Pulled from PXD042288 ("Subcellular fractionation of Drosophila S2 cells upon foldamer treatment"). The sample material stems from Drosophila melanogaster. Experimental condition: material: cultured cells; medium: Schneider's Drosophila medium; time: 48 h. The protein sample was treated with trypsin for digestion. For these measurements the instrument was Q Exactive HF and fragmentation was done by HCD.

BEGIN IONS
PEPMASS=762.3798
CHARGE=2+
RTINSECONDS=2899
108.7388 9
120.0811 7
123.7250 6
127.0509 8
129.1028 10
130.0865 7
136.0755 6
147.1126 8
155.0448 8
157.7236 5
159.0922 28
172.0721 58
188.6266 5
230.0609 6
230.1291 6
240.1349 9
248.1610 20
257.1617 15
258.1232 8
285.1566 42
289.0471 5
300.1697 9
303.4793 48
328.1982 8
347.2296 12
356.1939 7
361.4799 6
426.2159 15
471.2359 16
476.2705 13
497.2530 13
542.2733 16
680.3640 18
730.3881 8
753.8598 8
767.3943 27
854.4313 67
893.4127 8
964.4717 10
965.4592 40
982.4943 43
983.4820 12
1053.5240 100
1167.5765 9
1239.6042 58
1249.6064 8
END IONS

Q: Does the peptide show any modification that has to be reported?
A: No, none to report.

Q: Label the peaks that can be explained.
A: 147.1126 (y1), 248.1610 (y2), 347.2296 (y3), 476.2705 (y4), 680.3640 (y6), 767.3943 (y7), 854.4313 (y8), 982.4943 (y9), 1053.5240 (y10), 1239.6042 (y11), 172.0721 (b2), 285.1566 (b3), 471.2359 (b4), 542.2733 (b5), 129.1028 (y1-H2O), 130.0865 (y1-NH3), 964.4717 (y9-H2O), 965.4592 (y9-NH3), 155.0448 (b2-NH3), 257.1617 (a3), 753.8598 (parent-NH3++), 230.1291 (internal WA-CO), 258.1232 (internal WA), 300.1697 (internal IW), 120.0811 (F immonium), 159.0922 (W immonium)

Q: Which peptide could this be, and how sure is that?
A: GNIWAQSSGFEVTK
Estimated confidence: 99%

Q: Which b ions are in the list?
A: b2, b3, b4 and b5.

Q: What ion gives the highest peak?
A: That peak, m/z 1053.5240, is y10: the last 10 residues (AQSSGFEVTK), charge 1+.

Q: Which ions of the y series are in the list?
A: y1, y2, y3, y4, y6, y7, y8, y9, y10 and y11.

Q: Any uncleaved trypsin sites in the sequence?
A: None.